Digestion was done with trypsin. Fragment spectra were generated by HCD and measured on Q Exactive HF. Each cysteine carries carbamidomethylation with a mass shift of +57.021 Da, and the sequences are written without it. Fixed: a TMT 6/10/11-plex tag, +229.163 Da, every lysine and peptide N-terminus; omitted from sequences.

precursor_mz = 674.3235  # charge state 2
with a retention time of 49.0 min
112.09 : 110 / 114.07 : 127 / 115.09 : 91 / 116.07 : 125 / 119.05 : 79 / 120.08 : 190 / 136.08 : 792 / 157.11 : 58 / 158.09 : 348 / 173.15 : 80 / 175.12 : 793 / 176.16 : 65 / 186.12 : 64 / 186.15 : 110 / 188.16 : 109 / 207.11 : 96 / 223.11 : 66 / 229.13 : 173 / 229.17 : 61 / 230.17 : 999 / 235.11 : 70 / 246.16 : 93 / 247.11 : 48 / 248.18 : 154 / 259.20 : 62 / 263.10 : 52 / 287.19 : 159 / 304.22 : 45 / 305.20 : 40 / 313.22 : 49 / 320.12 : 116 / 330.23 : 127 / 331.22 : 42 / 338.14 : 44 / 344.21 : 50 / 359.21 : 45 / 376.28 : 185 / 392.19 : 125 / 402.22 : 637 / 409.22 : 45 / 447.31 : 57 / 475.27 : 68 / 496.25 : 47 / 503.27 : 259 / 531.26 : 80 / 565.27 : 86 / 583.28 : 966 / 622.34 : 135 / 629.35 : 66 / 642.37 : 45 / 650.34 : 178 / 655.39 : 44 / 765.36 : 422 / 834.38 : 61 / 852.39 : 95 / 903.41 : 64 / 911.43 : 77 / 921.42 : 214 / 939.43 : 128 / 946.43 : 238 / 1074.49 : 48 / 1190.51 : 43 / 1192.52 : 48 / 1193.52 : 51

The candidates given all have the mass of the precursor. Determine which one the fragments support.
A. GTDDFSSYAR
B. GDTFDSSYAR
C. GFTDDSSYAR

Candidate B, GDTFDSSYAR. b and y ions matched to peaks: 10 for A, 13 for B and 10 for C.

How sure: 0.99
Fragment annotation: 175.12 = y(1); 246.16 = y(2); 409.22 = y(3); 496.25 = y(4); 583.28 = y(5); 946.43 = y(8); 287.19 = b(1); 402.22 = b(2); 503.27 = b(3); 650.34 = b(4); 765.36 = b(5); 852.39 = b(6); 939.43 = b(7); 157.11 = y(1)-H2O; 158.09 = y(1)-NH3; 229.13 = y(2)-NH3; 392.19 = y(3)-NH3; 565.27 = y(5)-H2O; 834.38 = b(6)-H2O; 921.42 = b(7)-H2O; 259.20 = a(1); 475.27 = a(3); 622.34 = a(4); 911.43 = a(7); 207.11 = internal YA-CO; 235.11 = internal YA; 263.10 = internal FD; 320.12 = internal SSY-H2O; 338.14 = internal SSY; 112.09 = immonium R-NH3; 120.08 = immonium F; 136.08 = immonium Y; 230.17 = cleaved tag